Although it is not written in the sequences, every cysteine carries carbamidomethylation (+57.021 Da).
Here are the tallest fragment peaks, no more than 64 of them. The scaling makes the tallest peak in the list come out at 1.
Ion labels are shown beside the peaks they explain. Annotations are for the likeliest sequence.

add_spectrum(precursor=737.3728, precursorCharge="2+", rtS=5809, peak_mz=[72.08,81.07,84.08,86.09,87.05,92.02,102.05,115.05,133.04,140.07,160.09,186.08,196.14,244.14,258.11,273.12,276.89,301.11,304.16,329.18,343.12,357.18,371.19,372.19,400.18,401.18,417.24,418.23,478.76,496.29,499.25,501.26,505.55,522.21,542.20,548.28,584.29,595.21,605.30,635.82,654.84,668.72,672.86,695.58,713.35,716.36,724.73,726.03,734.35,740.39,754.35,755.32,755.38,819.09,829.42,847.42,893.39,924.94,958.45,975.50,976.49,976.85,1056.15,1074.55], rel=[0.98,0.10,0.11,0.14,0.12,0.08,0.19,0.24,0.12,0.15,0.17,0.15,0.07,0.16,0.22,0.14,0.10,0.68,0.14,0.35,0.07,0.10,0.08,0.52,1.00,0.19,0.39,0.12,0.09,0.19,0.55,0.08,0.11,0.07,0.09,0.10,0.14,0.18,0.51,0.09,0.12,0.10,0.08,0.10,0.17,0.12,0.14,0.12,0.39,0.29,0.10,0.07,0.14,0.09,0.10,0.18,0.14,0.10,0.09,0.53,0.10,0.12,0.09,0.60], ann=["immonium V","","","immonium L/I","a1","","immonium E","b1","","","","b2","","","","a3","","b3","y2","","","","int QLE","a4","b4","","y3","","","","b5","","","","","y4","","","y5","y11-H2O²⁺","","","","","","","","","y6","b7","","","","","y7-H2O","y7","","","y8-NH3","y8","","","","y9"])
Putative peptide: [Carbamyl]-AADVVQLEGMLER (0.90)
Modifications: carbamylation on the N-terminus | Formula: C61H104N18O22S | Calculated monoisotopic mass: 1472.7293 Da | Mass error: +1.2 ppm | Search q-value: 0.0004 | Protein match: ABC-type D-xylose/L-arabinose transporter (malK, I3R823) | Location: 117-129 | Protein's organism: Haloferax mediterranei

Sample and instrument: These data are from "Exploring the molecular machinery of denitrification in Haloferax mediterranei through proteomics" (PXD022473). Origin (species): Haloferax mediterranei ATCC 33500. Sample conditions: strain: R-4 (ATCC 33500); material: membrane fraction (detergent micelles); genotype: wild type; treatment: anaerobic with 50 mM nitrate (denitrifying); time: 6 days anaerobic incubation; medium: 20% salt water with 0.5% yeast extract; extract: Triton X-100 solubilised membrane proteins; method: reversed-phase peptide LC, positive ESI QTOF, Auto MS/MS. Protease for the digest: trypsin. Note that fragmentation was by CID.